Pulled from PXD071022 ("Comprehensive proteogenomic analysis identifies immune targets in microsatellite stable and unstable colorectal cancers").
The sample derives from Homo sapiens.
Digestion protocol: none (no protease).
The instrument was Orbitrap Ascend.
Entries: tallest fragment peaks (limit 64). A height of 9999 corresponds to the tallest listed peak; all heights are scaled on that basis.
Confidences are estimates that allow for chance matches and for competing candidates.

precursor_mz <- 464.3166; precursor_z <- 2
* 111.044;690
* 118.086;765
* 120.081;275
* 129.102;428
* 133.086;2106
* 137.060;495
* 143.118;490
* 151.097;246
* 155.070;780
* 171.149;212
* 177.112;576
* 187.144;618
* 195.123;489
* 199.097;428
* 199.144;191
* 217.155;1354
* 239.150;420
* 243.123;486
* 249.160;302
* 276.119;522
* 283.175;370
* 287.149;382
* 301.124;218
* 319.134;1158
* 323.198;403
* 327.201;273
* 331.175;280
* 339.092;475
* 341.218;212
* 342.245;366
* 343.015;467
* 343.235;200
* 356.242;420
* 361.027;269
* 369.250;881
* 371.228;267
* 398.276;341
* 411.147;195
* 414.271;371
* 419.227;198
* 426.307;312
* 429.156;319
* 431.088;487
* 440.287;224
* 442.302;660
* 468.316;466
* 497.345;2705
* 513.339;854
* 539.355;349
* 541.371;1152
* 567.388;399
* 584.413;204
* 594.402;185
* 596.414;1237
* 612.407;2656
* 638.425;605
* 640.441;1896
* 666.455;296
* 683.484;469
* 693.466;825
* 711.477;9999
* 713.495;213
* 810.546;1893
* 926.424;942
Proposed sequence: TLKVVVAVV - 0.99
Modified residues: none
Chemical formula: C44H82N10O11
Precursor mass error: +2.4 ppm
Bond coverage: 7 of 8
Protein match: C5a anaphylatoxin chemotactic receptor 1 (C5AR1, P21730)
Protein's organism: Homo sapiens
Precursor neutral mass: 926.619 Da
Residues the ladder does not order: T1-L2
Labelled peaks: 118.086: y1+, 187.144: a2+, 199.144: y2-H2O+, 217.155: y2+, 343.235: b3+, 356.242: b7++, 369.250: y4-H2O+, 426.307: KVVV internal, 442.302: b4+, 541.371: b5+, 640.441: b6+, 683.484: a7+, 693.466: b7-H2O+, 711.477: b7+, 713.495: y7+, 810.546: b8+